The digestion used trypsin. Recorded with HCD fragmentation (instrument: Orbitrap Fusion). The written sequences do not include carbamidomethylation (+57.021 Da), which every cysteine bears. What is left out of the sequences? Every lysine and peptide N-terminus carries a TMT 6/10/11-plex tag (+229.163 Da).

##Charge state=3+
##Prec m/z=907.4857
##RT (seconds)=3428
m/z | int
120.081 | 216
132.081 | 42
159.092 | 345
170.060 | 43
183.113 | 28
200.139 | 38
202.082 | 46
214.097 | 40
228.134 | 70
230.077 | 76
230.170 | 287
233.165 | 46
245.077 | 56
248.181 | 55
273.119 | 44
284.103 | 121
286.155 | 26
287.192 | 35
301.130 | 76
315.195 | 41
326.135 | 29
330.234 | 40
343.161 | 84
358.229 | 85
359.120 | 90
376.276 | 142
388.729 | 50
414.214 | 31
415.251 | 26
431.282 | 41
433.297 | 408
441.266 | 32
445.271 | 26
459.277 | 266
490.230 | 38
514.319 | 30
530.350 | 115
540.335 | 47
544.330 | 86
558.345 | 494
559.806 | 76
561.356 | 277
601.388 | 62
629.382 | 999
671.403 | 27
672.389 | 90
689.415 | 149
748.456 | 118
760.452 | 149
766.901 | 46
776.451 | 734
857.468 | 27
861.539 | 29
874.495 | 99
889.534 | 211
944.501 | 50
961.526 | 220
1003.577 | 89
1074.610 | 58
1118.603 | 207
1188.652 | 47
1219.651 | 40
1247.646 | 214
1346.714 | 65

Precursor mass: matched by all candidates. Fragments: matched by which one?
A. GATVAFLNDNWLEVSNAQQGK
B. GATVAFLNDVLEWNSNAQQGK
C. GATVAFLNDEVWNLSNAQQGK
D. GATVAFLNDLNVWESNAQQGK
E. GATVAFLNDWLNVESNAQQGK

C

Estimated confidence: high, 99%
Matched peaks: b5 at 629.38, b6 at 776.45, b4 at 558.35, y2 at 433.30, imm. W at 159.09, tag ion at 230.17, y3 at 561.36, b3 at 459.28, y7 at 961.53, imm. F at 120.08, b10 at 1247.65, b7 at 889.53, b9 at 1118.60, y4 at 689.42, y5 at 760.45, y1 at 376.28, a6 at 748.46, a4 at 530.35, y6 at 874.50, int NDE at 359.12, y4-NH3 at 672.39, b8 at 1003.58, y3-NH3 at 544.33, b2 at 358.23, int LND at 343.16, int ND at 230.08, int WN at 301.13, int LN at 228.13, b11 at 1346.71, a5 at 601.39, y8 at 1074.61, int DE at 245.08, y7-NH3 at 944.50, y9 at 1188.65, b4-H2O at 540.34, int SN at 202.08, int SNA at 273.12, a3 at 431.28, a10 at 1219.65, a2 at 330.23, int FLND at 490.23, int LN-CO at 200.14, b1 at 287.19, b3-H2O at 441.27, int WNL at 414.21, a7 at 861.54, y4-H2O at 671.40, y6-NH3 at 857.47, int VW at 286.16